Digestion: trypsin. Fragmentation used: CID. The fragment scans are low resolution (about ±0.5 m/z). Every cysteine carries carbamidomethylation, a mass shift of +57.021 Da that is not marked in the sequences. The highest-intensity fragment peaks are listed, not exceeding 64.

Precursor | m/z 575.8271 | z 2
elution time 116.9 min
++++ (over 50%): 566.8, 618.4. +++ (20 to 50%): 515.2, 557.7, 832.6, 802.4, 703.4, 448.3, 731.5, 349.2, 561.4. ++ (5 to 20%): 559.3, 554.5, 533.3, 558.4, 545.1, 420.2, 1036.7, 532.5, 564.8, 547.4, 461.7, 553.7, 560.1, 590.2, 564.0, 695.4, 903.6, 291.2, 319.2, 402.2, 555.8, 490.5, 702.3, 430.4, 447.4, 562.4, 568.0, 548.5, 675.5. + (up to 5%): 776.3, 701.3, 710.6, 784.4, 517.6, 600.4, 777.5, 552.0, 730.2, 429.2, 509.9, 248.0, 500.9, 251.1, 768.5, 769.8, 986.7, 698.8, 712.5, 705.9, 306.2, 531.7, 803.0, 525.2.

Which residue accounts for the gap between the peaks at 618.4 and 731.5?
The match is leucine or isoleucine (L/I): gap 113.1, residue mass 113.1.

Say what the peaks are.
[(349.2, "y3"), (448.3, "y4"), (561.4, "y5"), (618.4, "y6"), (731.5, "y7"), (832.6, "y8"), (1036.7, "y10"), (319.2, "b3"), (420.2, "b4"), (533.3, "b5"), (590.2, "b6"), (703.4, "b7"), (802.4, "b8"), (903.6, "b9"), (600.4, "y6-H2O"), (402.2, "b4-H2O"), (515.2, "b5-H2O"), (784.4, "b8-H2O"), (291.2, "a3"), (566.8, "p-H2O++")]

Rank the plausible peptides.
(+43.01)-AGFTLGIVTTK (highly likely, 90%)

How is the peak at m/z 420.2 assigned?
Ion b4 is the peak at m/z 420.2: the first 4 residues (AGFT), charge 1+.

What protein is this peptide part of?
Pyrophosphatase PpaX (ppaX, Q9JMQ2), residues 100 to 110.

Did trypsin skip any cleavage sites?
It has none.

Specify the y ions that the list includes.
y3, y4, y5, y6, y7, y8 and y10.